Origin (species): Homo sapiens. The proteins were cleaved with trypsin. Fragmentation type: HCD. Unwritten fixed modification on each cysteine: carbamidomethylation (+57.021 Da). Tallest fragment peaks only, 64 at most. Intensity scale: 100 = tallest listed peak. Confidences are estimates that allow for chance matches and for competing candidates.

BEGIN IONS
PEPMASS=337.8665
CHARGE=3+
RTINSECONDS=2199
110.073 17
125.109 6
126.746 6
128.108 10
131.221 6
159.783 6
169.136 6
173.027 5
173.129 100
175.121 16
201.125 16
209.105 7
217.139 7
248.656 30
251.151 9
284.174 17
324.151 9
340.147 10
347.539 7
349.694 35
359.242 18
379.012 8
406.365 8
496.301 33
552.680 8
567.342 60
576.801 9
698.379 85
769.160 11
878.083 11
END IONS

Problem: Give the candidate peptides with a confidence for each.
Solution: LSIMAHLAR
Est. probability: 99%

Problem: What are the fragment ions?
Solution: 175.121 = y1, 359.242 = y3, 496.301 = y4, 248.656 = y4²⁺, 567.342 = y5, 284.174 = y5²⁺, 698.379 = y6, 349.694 = y6²⁺, 201.125 = b2, 173.129 = a2, 209.105 = int. AH, 251.151 = int. HL, 340.147 = int. MAH, 110.073 = H immonium

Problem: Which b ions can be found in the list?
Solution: b2.